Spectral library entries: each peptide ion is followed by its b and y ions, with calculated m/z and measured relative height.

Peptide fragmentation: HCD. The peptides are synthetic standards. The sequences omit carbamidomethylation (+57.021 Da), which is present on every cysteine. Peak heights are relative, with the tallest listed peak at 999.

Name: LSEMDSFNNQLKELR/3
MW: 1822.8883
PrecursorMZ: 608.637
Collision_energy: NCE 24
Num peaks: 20
175.119 20 y_1
201.123 220 b_2
288.203 60 y_2
330.166 100 b_3
417.246 30 y_3
450.767 20 y_7++
461.206 30 b_4
507.788 70 y_8++
545.341 30 y_4
576.233 30 b_5
581.322 140 y_9++
624.838 300 y_10++
658.425 20 y_5
682.352 639 y_11++
747.872 709 y_12++
786.483 10 y_6
812.393 989 y_13++
855.909 999 y_14++
900.526 20 y_7
1014.569 20 y_8

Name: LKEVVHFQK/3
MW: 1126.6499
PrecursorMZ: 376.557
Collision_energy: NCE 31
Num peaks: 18
147.113 549 y_1
242.186 130 b_2
275.171 310 y_2
280.153 430 y_4++
329.687 200 y_5++
353.716 30 b_6++
371.229 130 b_3
379.221 210 y_6++
422.240 929 y_3
443.743 210 y_7++
470.297 90 b_4
507.790 290 y_8++
559.299 999 y_4
569.366 30 b_5
658.367 659 y_5
706.425 70 b_6
757.436 460 y_6
886.478 470 y_7

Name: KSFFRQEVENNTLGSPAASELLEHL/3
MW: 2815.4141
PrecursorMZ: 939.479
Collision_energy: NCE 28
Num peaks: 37
132.102 30 y_1
269.161 480 y_2
398.203 210 y_3
462.240 30 b_7++
511.287 140 y_4
511.775 60 b_8++
540.290 629 y_10++
576.296 120 b_9++
583.806 90 y_11++
624.372 140 y_5
633.317 160 b_10++
668.859 30 y_13++
690.339 470 b_11++
740.863 799 b_12++
753.414 110 y_6
794.431 50 b_6
797.405 559 b_13++
825.915 310 b_14++
840.446 230 y_7
869.431 579 b_15++
911.483 270 y_8
923.473 110 b_7
953.476 90 b_17++
982.520 150 y_9
988.995 70 b_18++
1022.542 130 b_8
1079.573 999 y_10
1097.032 70 b_20++
1151.584 140 b_9
1153.574 50 b_21++
1154.082 50 y_21++
1166.605 220 y_11
1223.627 699 y_12
1265.627 90 b_10
1274.638 60 b_23++
1336.711 160 y_13
1379.670 60 b_11

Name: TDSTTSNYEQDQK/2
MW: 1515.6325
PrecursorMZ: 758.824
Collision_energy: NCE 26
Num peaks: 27
147.113 180 y_1
217.082 639 b_2
275.171 330 y_2
304.114 280 b_3
390.198 390 y_3
405.162 140 b_4
506.209 120 b_5
518.257 350 y_4
556.746 120 y_9++
593.241 50 b_6
607.270 100 y_10++
647.299 539 y_5
650.786 320 y_11++
707.284 60 b_7
708.300 50 y_12++
810.363 470 y_6
870.348 100 b_8
924.406 500 y_7
999.390 50 b_9
1011.438 999 y_8
1112.485 709 y_9
1127.449 30 b_10
1213.533 240 y_10
1242.476 60 b_11
1300.565 260 y_11
1370.534 20 b_12
1415.592 20 y_12

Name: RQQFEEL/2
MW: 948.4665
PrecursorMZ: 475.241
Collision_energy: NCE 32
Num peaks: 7
132.102 646 y_1
261.145 282 y_2
285.167 141 b_2
413.226 564 b_3
560.294 494 b_4
689.337 999 b_5
818.379 752 b_6

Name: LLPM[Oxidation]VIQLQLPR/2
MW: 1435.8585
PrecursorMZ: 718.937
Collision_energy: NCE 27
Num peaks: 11
227.175 20 b_2
272.172 40 y_2
385.256 20 y_3
513.314 20 y_4
605.852 999 y_10++
626.398 20 y_5
662.394 20 y_11++
754.457 40 y_6
867.541 50 y_7
966.609 50 y_8
1210.698 50 y_10

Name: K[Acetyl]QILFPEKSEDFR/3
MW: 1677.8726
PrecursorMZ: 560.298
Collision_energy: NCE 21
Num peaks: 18
299.171 300 b_2
322.187 420 y_2
391.196 70 y_6++
412.255 130 b_3
504.243 280 y_8++
525.340 100 b_4
557.319 20 b_9++
566.257 20 y_4
577.777 210 y_9++
621.840 20 b_10++
634.320 350 y_10++
653.289 140 y_5
672.408 160 b_5
679.354 579 b_11++
690.862 999 y_11++
754.891 160 y_12++
898.503 60 b_7
1007.479 20 y_8

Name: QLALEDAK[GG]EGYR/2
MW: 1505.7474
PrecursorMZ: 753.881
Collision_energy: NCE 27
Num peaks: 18
175.119 100 y_1
242.150 460 b_2
313.187 420 b_3
338.182 60 y_2
395.204 270 y_3
426.271 70 b_4
524.246 310 y_4
541.249 70 y_8++
555.314 40 b_5
597.791 160 y_9++
633.310 200 y_10++
689.852 100 y_11++
766.384 210 y_5
837.421 410 y_6
952.448 939 y_7
1081.491 999 y_8
1194.575 599 y_9
1265.612 959 y_10

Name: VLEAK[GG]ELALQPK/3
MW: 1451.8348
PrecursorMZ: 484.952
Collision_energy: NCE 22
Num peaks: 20
147.113 70 y_1
213.160 470 b_2
244.166 280 y_2
278.676 40 y_5++
328.192 40 b_5++
335.218 70 y_6++
342.202 70 b_3
372.224 90 y_3
392.714 60 b_6++
413.239 50 b_4
449.256 150 b_7++
484.774 340 b_8++
520.809 120 y_8++
556.345 749 y_5
605.346 40 b_10++
620.848 999 y_10++
669.429 200 y_6
677.390 549 y_11++
798.472 150 y_7
968.541 40 b_8

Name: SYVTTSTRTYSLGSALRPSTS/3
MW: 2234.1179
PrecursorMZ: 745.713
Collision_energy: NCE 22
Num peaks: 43
106.050 30 y_1
207.098 20 y_2
251.103 619 b_2
350.171 290 b_3
366.206 20 y_7++
391.182 290 y_4
409.722 30 y_8++
438.233 40 y_9++
451.219 90 b_4
494.775 60 y_10++
499.251 40 b_9++
538.291 40 y_11++
547.283 160 y_5
552.266 30 b_5
580.783 30 b_10++
619.822 10 y_12++
624.299 130 b_11++
639.298 40 b_6
660.367 360 y_6
680.841 50 b_12++
709.352 140 b_13++
731.405 190 y_7
748.397 70 y_14++
752.868 70 b_14++
788.386 30 b_15++
798.921 110 y_15++
818.437 210 y_8
842.437 240 y_16++
844.928 20 b_16++
875.458 569 y_9
892.961 350 y_17++
896.447 30 b_8
922.979 440 b_17++
943.484 999 y_18++
988.542 60 y_10
993.019 659 y_19++
997.495 50 b_9
1015.021 20 b_19++
1065.545 50 b_20++
1075.574 90 y_11
1160.558 50 b_10
1247.590 90 b_11
1360.674 30 b_12

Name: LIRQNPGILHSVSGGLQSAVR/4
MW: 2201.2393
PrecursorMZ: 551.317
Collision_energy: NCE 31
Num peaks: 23
175.119 140 y_1
227.175 30 b_2
274.187 90 y_2
280.661 40 y_5++
345.224 150 y_3
383.277 20 b_3
390.230 30 b_7++
432.257 669 y_4
560.315 360 y_5
571.843 80 b_10++
599.320 20 y_12++
615.359 140 b_11++
625.378 150 b_5
659.364 20 y_19+++
664.893 100 b_12++
708.410 100 b_13++
736.920 80 b_14++
765.431 999 b_15++
779.452 40 b_7
821.973 160 b_16++
874.474 70 y_9
892.536 80 b_8
1005.620 80 b_9

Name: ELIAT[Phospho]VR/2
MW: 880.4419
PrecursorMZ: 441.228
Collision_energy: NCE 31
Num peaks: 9
175.119 699 y_1
243.134 659 b_2
274.187 999 y_2
320.165 290 y_5++
356.218 50 b_3
455.201 150 y_3
526.238 769 y_4
639.323 619 y_5
752.407 50 y_6

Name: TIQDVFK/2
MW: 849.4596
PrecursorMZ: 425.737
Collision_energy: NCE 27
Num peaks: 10
147.113 80 y_1
215.139 200 b_2
294.181 170 y_2
318.671 10 y_5++
375.213 60 y_6++
393.250 110 y_3
458.225 10 b_4
508.277 140 y_4
636.335 999 y_5
749.419 100 y_6

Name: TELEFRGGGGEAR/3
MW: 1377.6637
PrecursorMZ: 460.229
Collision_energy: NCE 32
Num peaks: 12
175.119 80 y_1
231.098 190 b_2
246.156 90 y_2
380.196 20 y_8++
432.220 10 y_4
453.731 390 y_9++
489.242 20 y_5
518.252 300 y_10++
546.263 20 y_6
574.794 999 y_11++
603.284 110 y_7
639.315 210 y_12++